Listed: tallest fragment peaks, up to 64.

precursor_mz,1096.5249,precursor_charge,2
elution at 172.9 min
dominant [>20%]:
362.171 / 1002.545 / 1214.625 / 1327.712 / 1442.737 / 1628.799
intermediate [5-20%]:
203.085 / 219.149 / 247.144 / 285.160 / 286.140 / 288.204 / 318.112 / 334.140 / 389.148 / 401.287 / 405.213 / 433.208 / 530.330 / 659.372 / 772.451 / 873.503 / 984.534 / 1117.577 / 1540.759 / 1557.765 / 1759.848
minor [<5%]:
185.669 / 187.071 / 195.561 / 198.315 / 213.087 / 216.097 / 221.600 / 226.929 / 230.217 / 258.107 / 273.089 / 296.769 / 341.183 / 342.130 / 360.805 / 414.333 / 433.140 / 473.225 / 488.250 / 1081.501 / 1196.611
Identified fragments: int(DA) = 187.07, int(AM) = 203.09, int(PD) = 213.09, a2 = 219.15, b2 = 247.14, int(VDA) = 286.14, y2 = 288.20, int(DAM) = 318.11, int(PDE) = 342.13, b3 = 362.17, int(DAMA) = 389.15, y3 = 401.29, a4 = 405.21, int(MADD) = 433.14, b4 = 433.21, int(ETIE) = 473.23, y4 = 530.33, y5 = 659.37, y6 = 772.45, y7 = 873.50, y8-H2O = 984.53, y8 = 1002.55, y9 = 1117.58, y10-H2O = 1196.61, y10 = 1214.63, y11 = 1327.71, y12 = 1442.74, y13 = 1557.77, y14 = 1628.80, y15 = 1759.85
Possible sequences:
* FVDAMADDLPDETIEEIIR (prob. 99%)
PTMs: none
Theoretical neutral mass: 2191.0355 Da
Bonds covered: 16 of 18
Protein: Magnesium-protoporphyrin IX monomethyl ester oxidative cyclase, 66 kDa subunit (bchE, H2VFK1)
Protein positions: 43-61
Taxon: Chlorobaculum tepidum
Precursor neutral mass: 2191.035 Da

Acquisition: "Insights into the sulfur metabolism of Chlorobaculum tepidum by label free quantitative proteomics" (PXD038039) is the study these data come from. Sample origin: Chlorobaculum tepidum TLS. Conditions of this sample: material: whole cell lysate; time: 40 hours post incubation. The proteins underwent trypsin digestion. The data were collected using HCD fragmentation.